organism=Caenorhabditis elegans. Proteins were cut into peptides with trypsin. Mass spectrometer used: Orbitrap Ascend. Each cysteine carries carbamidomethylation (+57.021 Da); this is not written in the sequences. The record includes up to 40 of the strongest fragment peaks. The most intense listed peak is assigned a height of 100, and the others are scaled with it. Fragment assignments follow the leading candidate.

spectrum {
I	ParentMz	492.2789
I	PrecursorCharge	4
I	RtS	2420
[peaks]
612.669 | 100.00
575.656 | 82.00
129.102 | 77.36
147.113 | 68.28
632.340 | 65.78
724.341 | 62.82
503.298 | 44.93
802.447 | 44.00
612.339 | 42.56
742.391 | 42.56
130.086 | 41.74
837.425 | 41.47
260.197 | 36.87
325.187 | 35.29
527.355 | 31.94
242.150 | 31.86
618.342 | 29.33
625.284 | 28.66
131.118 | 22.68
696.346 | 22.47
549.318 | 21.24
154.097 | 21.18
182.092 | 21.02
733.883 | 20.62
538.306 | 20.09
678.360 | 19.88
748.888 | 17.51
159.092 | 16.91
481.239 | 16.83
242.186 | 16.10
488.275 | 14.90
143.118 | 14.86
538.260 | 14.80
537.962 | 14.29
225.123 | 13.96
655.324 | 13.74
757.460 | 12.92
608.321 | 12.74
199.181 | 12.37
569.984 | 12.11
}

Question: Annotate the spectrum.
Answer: 147.113 (y1 +K), 260.197 (y2 +I), 527.355 (y5 +GPI), 549.318 (y10++), 678.360 (y12++ +EE), 742.391 (y13++ +Q), 537.962 (y14+++ +K), 575.656 (y15+++ +L), 618.342 (y16+++ +Q), 242.150 (b2 +LQ), 748.888 (b13++), 129.102 (y1-H2O), 130.086 (y1-NH3), 242.186 (y2-H2O), 733.883 (y13-NH3++), 225.123 (b2-NH3)

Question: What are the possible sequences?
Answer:
* LQLKQEEIRADN[+0.9840]GPIIK: 90%

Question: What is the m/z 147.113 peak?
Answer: The annotation at m/z 147.113 is y1, which stands for the last residue (K), charge 1+.